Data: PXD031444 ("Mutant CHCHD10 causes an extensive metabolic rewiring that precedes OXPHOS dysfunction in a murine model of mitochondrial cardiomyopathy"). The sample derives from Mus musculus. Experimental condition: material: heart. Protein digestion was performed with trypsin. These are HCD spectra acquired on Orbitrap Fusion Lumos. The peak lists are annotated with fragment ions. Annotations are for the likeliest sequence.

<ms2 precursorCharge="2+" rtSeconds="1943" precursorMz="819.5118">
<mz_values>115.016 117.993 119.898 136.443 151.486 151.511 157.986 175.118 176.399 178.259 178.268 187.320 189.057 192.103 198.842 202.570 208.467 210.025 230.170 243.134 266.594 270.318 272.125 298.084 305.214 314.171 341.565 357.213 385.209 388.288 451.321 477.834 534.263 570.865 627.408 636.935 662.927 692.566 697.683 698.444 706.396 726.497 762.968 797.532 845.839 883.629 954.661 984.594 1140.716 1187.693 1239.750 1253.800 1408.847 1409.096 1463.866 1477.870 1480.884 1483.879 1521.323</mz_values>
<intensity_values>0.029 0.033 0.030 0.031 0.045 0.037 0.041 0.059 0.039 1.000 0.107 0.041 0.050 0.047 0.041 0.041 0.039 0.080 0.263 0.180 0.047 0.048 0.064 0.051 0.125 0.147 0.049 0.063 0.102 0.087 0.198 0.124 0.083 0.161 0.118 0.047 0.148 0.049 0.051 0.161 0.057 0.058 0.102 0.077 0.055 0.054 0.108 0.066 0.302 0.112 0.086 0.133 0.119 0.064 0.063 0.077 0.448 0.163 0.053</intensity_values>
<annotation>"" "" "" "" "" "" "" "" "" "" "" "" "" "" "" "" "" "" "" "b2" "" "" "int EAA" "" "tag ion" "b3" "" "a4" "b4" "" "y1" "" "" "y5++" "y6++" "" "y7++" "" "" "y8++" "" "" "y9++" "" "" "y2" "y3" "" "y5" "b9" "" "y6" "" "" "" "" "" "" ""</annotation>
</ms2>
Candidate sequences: {"LEAALGEAK(tmtpro)K(tmtpro)": "99%"}
Mods: a TMTpro tag on K9 and a TMTpro tag on K10 | Calculated monoisotopic mass: 1637.0009 Da | Matched intensity: 36% | Bonds covered: 8 of 9 | Protein: Prelamin-A/C (Lmna, P48678) | Position in protein: 172-181 | Species: Mus musculus